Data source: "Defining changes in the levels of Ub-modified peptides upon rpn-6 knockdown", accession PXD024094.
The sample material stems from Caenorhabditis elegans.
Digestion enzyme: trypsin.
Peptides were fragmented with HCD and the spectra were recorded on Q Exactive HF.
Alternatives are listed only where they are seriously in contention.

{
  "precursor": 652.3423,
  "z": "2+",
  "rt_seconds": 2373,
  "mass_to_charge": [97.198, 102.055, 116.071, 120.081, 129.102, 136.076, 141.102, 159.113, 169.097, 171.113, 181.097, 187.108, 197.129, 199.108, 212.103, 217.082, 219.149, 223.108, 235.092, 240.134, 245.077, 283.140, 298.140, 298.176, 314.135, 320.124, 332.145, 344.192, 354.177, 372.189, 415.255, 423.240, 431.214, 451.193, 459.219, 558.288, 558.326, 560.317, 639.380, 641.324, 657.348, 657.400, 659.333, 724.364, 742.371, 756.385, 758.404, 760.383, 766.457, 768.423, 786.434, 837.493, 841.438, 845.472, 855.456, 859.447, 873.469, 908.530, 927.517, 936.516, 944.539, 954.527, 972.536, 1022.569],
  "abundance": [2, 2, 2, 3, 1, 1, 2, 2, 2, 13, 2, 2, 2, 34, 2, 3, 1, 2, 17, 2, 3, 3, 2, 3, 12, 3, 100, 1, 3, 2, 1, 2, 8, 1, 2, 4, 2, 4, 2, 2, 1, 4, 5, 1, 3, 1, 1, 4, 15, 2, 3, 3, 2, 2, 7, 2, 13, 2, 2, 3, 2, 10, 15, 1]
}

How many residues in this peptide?
Length: 11 residues.

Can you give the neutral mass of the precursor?
Mass (neutral) 1302.670 Da, computed as (m/z − 1.00728) × 2.

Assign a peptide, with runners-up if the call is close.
{"VSEK[GG]TTIVPTD": "99%"}

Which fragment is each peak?
235.092: y2
332.145: y3
431.214: y4
187.108: b2
558.288: b4
659.333: b5
760.383: b6
873.469: b7
972.536: b8
217.082: y2-H2O
314.135: y3-H2O
169.097: b2-H2O
298.140: b3-H2O
641.324: b5-H2O
742.371: b6-H2O
855.456: b7-H2O
954.527: b8-H2O
159.113: a2
845.472: a7
944.539: a8
171.113: internal PT-CO
181.097: internal PT-H2O
197.129: internal VP
199.108: internal PT
298.176: internal VPT
344.192: internal K[GG]T
354.177: internal EK[GG]-H2O
372.189: internal EK[GG]
415.255: internal TTIV
459.219: internal SEK[GG]
558.326: internal K[GG]TTI
102.055: immonium E

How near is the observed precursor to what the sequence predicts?
That is an error of +2.6 ppm, since the calculated m/z is 652.3406.

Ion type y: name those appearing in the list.
y2, y3 and y4.

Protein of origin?
Large ribosomal subunit protein uL6 (rpl-9, Q95Y90), residues 179 to 189.